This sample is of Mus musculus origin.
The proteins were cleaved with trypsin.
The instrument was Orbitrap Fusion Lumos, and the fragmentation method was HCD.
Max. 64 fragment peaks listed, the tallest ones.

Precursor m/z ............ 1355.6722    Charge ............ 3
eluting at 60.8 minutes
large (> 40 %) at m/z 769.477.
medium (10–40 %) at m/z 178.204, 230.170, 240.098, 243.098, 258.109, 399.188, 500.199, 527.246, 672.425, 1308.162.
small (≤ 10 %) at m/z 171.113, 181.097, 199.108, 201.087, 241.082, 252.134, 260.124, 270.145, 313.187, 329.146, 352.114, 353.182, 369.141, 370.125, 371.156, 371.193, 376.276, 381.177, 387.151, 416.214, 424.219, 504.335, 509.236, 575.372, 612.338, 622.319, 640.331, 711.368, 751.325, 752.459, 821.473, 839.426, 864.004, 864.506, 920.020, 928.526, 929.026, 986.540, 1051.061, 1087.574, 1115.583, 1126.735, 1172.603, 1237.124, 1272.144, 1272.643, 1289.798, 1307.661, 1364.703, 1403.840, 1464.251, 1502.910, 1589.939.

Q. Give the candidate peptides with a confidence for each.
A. [Acetyl]-AEQEPTAEQLAQIAAENEEDEHSVNYK[TMT6plex]PPAQK[TMT6plex], probability 99%

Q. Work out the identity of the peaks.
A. [(171.113, "internal PT-28"), (181.097, "internal PT-18"), (199.108, "internal PT"), (201.087, "internal AE"), (230.170, "cleaved tag"), (240.098, "internal EQ-18"), (243.098, "b2"), (252.134, "internal PTA-18"), (258.109, "internal EQ"), (270.145, "internal PTA"), (313.187, "internal QLA"), (329.146, "internal AEQ"), (353.182, "internal EQL-18"), (369.141, "internal EQE-18"), (371.156, "b3"), (371.193, "internal EQL"), (376.276, "y1"), (387.151, "internal EQE"), (399.188, "internal EPTA"), (500.199, "b4"), (504.335, "y2"), (527.246, "internal PTAEQ"), (575.372, "y3"), (640.331, "internal PTAEQL"), (672.425, "y4"), (751.325, "b7-18"), (769.477, "y5"), (864.004, "y11^2+"), (864.506, "y11^2+ isotope"), (920.020, "y12-17^2+"), (928.526, "y12^2+"), (929.026, "y12^2+ isotope"), (1126.735, "y6"), (1272.144, "y18^2+"), (1272.643, "y18^2+ isotope"), (1289.798, "y7"), (1307.661, "y19^2+"), (1308.162, "y19^2+ isotope"), (1403.840, "y8"), (1502.910, "y9"), (1589.939, "y10")]